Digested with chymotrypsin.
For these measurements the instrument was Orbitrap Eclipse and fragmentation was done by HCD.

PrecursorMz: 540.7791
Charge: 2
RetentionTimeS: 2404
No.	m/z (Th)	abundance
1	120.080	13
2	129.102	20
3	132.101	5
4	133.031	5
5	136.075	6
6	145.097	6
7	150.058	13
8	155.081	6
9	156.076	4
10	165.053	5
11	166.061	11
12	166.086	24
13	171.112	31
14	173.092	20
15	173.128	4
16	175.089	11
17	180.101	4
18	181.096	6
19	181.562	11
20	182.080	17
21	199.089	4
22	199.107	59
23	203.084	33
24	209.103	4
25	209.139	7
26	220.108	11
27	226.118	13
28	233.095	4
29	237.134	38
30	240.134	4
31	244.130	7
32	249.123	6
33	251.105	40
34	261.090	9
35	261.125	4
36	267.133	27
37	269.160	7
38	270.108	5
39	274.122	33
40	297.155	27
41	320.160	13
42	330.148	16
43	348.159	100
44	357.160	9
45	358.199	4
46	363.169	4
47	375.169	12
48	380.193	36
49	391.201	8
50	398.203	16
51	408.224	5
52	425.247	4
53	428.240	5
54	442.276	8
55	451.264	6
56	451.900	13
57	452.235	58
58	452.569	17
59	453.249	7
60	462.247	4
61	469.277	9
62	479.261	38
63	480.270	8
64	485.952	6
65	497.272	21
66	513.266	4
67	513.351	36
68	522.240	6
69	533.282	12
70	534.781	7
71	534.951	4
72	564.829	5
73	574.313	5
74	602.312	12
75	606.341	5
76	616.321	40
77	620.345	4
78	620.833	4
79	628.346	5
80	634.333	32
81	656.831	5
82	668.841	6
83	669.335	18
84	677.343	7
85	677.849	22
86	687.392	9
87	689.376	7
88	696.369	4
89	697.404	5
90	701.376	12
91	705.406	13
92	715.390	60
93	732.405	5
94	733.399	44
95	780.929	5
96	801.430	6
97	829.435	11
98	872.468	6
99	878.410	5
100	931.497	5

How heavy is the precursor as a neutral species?
Subtract 1.00728 from the m/z and multiply the result by 2: 1079.544 Da.

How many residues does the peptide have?
Peptide length = 11 residues.

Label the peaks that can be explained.
348.159 -> y3, 715.390 -> b8-H2O, 733.399 -> b8, 616.321 -> b7-H2O, 251.105 -> y2, 237.134 -> b2, 634.333 -> b7, 297.155 -> int. PGAA, 497.272 -> int. PGAATV, 398.203 -> int. PGAAT, 330.148 -> y3-H2O, 150.058 -> y1, 705.406 -> a8, 226.118 -> int. PGA, 533.282 -> b6, 244.130 -> int. AAT, 209.139 -> a2, 931.497 -> b10, 462.247 -> b5, 233.095 -> y2-H2O, 358.199 -> b8-H2O^2+

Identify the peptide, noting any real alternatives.
* VHPGAATVPTM (very strong)

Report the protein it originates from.
DAZ-associated protein 2 (DAZAP2, Q15038), residues 51 to 61.

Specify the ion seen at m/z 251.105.
The peak at m/z 251.105 belongs to y2, i.e. the last 2 residues (TM), charge 1+.

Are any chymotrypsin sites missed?
The peptide contains none.

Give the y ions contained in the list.
y1, y2 and y3.